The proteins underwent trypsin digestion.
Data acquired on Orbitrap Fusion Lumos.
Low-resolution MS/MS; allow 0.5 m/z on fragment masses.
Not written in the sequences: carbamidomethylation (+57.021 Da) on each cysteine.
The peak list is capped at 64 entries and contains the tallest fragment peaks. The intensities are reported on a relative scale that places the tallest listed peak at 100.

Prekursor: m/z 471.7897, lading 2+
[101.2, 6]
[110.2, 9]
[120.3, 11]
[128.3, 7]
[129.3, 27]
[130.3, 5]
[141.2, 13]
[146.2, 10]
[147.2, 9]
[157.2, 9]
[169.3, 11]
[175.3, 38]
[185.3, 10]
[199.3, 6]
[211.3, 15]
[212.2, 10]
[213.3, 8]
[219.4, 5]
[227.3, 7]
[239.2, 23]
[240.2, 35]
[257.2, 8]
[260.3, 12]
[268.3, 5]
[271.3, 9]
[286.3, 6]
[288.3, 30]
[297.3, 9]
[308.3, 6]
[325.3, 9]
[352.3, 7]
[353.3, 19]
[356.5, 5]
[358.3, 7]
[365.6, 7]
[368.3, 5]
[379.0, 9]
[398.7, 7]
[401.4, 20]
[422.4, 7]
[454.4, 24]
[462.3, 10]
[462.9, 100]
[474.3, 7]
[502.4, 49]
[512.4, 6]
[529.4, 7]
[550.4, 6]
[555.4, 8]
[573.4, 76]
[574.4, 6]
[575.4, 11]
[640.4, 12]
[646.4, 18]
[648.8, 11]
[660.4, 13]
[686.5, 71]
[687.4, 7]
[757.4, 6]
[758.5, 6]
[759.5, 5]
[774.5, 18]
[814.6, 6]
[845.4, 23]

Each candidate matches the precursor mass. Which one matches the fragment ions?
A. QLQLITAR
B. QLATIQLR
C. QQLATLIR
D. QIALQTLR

Candidate C. In terms of matched b and y ions, the counts are 3 for A, 4 for B, 8 for C and 3 for D.

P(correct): 99%
Assignments:
462.9  precursor-H2O++
573.4  y5
686.5  y6
502.4  y4
175.3  y1
240.2  b2-NH3
288.3  y2
239.2  b2-H2O
401.4  y3
353.3  b3-NH3
157.2  y1-H2O
271.3  y2-NH3
555.4  y5-H2O
257.2  b2
352.3  b3-H2O
687.4  y6 13C
814.6  y7
101.2  a1
574.4  y5 13C